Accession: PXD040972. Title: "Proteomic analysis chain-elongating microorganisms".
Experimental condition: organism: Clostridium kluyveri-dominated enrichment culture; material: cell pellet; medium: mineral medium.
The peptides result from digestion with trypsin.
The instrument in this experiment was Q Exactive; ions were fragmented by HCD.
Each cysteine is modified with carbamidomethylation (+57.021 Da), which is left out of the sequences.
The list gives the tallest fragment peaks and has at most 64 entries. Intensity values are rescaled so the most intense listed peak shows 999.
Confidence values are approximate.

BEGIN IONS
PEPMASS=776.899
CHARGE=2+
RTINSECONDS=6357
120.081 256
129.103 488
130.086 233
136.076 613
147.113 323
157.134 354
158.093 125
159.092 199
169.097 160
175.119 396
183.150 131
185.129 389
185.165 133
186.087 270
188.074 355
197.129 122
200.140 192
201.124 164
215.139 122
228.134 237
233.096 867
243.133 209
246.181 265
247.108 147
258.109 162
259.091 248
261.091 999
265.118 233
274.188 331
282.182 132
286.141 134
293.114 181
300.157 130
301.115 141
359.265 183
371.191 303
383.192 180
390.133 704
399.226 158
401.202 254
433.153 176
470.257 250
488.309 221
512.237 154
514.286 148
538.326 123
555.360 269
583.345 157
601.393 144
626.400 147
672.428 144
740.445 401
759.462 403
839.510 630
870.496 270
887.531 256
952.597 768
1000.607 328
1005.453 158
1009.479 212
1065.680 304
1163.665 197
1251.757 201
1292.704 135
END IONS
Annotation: 147.113 y(1) +K, 246.181 y(2) +V, 359.265 y(3) +I, 488.309 y(4) +E, 601.393 y(5) +L, 672.428 y(6) +A, 759.462 y(7) +S, 1000.607 y(9) +IQ, 1163.665 y(10) +Y, 1292.704 y(11) +E, 261.091 b(2) +ME, 390.133 b(3) +E, 129.103 y(1)-H2O, 130.086 y(1)-NH3, 870.496 y(8)-NH3, 233.096 a(2), 401.202 internal-SALE, 136.076 Imm-Y
Assignment: MEEYIQSALEIVK
Estimated confidence: 50%
Alternatives: MEEYLQSALEIVK (50%)
The I/L forms fit the peaks equally well.
Neutral mass: 1551.783 Da